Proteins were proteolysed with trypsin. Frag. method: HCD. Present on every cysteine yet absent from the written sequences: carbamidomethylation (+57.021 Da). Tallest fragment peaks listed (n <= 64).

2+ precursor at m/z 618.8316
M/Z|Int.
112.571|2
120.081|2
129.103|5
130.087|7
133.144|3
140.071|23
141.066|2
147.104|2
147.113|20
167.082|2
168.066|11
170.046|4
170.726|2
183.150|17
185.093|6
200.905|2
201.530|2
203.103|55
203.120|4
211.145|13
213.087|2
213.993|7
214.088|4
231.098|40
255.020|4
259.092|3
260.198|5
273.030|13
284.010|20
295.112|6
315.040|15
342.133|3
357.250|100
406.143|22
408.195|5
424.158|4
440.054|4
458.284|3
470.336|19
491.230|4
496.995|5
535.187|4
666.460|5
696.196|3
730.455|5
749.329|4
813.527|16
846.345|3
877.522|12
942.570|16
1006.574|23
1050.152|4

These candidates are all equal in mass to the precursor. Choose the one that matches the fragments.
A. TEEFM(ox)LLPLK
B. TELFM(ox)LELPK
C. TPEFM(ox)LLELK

A, TEEFM(ox)LLPLK. Matched b and y ions by option: 8 for A, 4 for B and 2 for C.

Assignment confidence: very high, 99%
Explained peaks:
- 120.08: immonium F
- 129.10: y1-H2O
- 130.09: y1-NH3
- 147.11: y1
- 183.15: internal LP-CO
- 203.10: a2
- 211.15: internal LP
- 213.09: b2-H2O
- 231.10: b2
- 259.09: internal EE
- 260.20: y2
- 295.11: internal FM(ox)
- 342.13: b3-H2O
- 357.25: y3
- 406.14: internal EFM(ox)-H2O
- 408.20: internal FM(ox)L
- 424.16: internal EFM(ox)
- 470.34: y4
- 666.46: y6-CH4SO
- 730.46: y6
- 813.53: y7-CH4SO
- 877.52: y7
- 942.57: y8-CH4SO
- 1006.57: y8